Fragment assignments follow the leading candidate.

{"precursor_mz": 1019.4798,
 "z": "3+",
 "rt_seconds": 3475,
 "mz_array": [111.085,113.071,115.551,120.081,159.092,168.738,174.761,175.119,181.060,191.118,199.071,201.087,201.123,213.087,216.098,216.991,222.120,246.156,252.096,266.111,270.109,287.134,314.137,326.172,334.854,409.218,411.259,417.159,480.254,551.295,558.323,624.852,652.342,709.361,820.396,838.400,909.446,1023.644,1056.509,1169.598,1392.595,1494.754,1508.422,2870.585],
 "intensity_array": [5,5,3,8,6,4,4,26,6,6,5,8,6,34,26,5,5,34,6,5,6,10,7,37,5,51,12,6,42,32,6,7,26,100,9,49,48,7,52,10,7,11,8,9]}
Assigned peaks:
mz,ion
120.081,immonium F
159.092,immonium W
175.119,y1
199.071,b2-NH3
201.087,AE internal
201.123,VT internal
213.087,PD internal
216.098,b2
246.156,y2
270.109,b3-NH3
287.134,b3
314.137,TPD internal
326.172,PDL internal
409.218,y3
417.159,ESEA internal
480.254,y4
551.295,y5
652.342,y6
709.361,y7
820.396,y8-H2O
838.400,y8
909.446,y9
1056.509,y10
1169.598,y11
1494.754,y14
Interpretation: SQAEVESEAGWGMVTPDLLFAEGTAAYAR (99%)
Molecular formula: C134H202N34O46S
Monoisotopic mass: 3055.4233 Da
Error: -1.9 ppm
Intensity explained: 85%
Cleavages seen: 14 of 28
Protein match: Prolyl 3-hydroxylase 1 (P3H1, Q32P28)
Position in protein: 20-48
Protein's organism: Homo sapiens
Observed mass: 3055.418 Da

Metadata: Taxon: Homo sapiens. Tandem mass spectra were obtained by HCD.